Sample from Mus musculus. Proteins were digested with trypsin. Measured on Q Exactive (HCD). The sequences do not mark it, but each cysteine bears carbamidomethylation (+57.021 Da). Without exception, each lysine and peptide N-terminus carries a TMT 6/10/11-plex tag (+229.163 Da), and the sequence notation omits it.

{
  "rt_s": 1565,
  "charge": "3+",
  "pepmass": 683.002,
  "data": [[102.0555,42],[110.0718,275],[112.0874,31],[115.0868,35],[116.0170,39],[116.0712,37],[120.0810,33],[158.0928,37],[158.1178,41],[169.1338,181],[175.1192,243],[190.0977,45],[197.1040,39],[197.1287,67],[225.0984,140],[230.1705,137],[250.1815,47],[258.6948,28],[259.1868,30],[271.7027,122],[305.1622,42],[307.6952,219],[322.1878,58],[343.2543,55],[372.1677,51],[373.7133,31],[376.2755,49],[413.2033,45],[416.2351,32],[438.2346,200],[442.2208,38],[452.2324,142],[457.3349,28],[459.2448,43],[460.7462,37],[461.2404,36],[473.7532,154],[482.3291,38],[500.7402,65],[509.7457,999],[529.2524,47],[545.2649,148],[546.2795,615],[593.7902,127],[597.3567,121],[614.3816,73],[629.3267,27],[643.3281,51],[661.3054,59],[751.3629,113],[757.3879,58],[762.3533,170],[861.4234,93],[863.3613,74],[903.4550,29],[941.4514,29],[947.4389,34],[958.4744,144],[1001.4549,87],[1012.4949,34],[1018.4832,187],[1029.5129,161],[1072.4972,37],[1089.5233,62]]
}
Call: LRDCEDAPVTDSHFR, probability 0.99
Mods: only the fixed ones | Theoretical neutral mass: 2045.9792 Da | Explained intensity: 84% | Bond coverage: 13 of 14 | Protein: Cartilage intermediate layer protein 2 (Cilp2, D3Z7H8) | Measured neutral mass: 2045.984 Da | Order not shown by the fragments: C4-E5
Peak labels: 175.1192 y1+, 322.1878 y2+, 459.2448 y3+, 546.2795 y4+, 661.3054 y5+, 762.3533 y6+, 861.4234 y7+, 958.4744 y8+, 1029.5129 y9+, 343.2543 b1+, 250.1815 b2++, 614.3816 b3+, 307.6952 b3++, 903.4550 b5+, 452.2324 b5++, 1018.4832 b6+, 509.7457 b6++, 1089.5233 b7+, 545.2649 b7++, 593.7902 b8++, 643.3281 b9++, 751.3629 b11++, 158.0928 y1-NH3+, 305.1622 y2-NH3+, 442.2208 y3-NH3+, 529.2524 y4-NH3+, 941.4514 y8-NH3+, 1012.4949 y9-NH3+, 482.3291 b2-NH3+, 597.3567 b3-NH3+, 757.3879 b4-NH3+, 1001.4549 b6-NH3+, 500.7402 b6-H2O++, 1072.4972 b7-NH3+, 169.1338 int. PV-CO, 197.1040 int. SH-CO, 197.1287 int. PV, 225.0984 int. SH, 372.1677 int. SHF, 413.2033 int. PVTD, 102.0555 immonium E, 110.0718 immonium H, 112.0874 immonium R-NH3, 120.0810 immonium F, 230.1705 intact tag